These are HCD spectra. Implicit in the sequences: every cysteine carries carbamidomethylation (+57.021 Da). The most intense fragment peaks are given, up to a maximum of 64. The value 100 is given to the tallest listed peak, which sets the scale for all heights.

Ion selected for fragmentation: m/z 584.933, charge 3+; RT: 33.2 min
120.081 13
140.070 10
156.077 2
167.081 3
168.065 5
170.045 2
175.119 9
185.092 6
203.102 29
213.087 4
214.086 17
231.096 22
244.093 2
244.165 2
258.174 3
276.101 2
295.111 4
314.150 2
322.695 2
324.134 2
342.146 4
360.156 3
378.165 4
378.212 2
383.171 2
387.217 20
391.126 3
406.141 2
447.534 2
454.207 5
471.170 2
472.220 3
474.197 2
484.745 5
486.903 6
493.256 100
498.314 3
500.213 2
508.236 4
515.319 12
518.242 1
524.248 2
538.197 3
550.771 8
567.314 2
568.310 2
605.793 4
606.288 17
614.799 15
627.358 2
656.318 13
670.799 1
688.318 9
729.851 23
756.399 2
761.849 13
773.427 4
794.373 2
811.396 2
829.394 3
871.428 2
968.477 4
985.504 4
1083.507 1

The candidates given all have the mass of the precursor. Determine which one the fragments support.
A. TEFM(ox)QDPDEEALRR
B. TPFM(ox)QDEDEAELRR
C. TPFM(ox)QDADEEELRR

Candidate A: TEFM(ox)QDPDEEALRR.

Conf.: secure, 99%
Labelled peaks:
- 175.12: y1
- 258.17: y4^2
- 322.70: y5^2
- 773.43: y6
- 387.22: y6^2
- 985.50: y8
- 493.26: y8^2
- 550.77: y9^2
- 614.80: y10^2
- 688.32: y11^2
- 761.85: y12^2
- 508.24: y12^3
- 231.10: b2
- 378.17: b3
- 498.31: y4-17
- 627.36: y5-17
- 756.40: y6-17
- 378.21: y6-18^2
- 871.43: y7-17
- 968.48: y8-17
- 484.75: y8-17^2
- 1083.51: y9-17
- 605.79: y10-18^2
- 606.29: y10-17^2
- 656.32: y11-64^2
- 729.85: y12-64^2
- 213.09: b2-18
- 360.16: b3-18
- 203.10: a2
- 244.09: int QD
- 276.10: int M(ox)Q
- 295.11: int FM(ox)
- 391.13: int M(ox)QD
- 471.17: int PDEE
- 538.20: int FM(ox)QD
- 120.08: imm. F